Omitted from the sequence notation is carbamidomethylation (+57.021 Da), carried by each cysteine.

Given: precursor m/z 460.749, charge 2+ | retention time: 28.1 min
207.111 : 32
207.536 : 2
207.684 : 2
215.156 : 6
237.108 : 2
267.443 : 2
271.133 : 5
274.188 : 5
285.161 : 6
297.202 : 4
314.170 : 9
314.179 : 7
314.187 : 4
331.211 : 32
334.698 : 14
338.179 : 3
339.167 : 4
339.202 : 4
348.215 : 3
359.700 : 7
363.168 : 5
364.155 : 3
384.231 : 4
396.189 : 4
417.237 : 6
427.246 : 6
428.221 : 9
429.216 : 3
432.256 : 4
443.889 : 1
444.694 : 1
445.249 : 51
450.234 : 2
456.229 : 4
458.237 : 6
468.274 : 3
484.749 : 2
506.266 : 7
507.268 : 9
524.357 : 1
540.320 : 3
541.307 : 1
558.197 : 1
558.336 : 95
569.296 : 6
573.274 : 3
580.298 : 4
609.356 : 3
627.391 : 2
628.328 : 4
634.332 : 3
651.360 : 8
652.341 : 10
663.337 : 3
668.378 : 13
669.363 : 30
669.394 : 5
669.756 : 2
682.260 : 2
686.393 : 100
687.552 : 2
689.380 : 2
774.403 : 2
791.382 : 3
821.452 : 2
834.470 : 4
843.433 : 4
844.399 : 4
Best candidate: SFQLNGVR
Match probability: 0.99
Mods: none
Elemental formula: C40H65N13O12
Calculated monoisotopic mass: 919.4876 Da
Matched intensity: 63%
Bond coverage: 6 of 7
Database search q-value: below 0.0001
Organism: Caulobacter vibrioides
Residues whose order the peaks leave open: V7-R8
Peak labels: {"y2": 274.19, "y3": 331.21, "y4": 445.25, "y5": 558.34, "y6": 686.39, "y7++": 417.24, "b3": 363.17, "y3-NH3": 314.18, "y4-NH3": 428.22, "y5-NH3": 541.31, "y6-NH3": 669.36, "b4-H2O": 458.24, "b5-NH3": 573.27, "a2": 207.11}

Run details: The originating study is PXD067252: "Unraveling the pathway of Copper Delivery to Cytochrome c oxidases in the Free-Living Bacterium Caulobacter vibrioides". Organism: Caulobacter vibrioides NA1000. Enzymatic digestion was performed using trypsin. What were the spectra measured on? timsTOF Pro.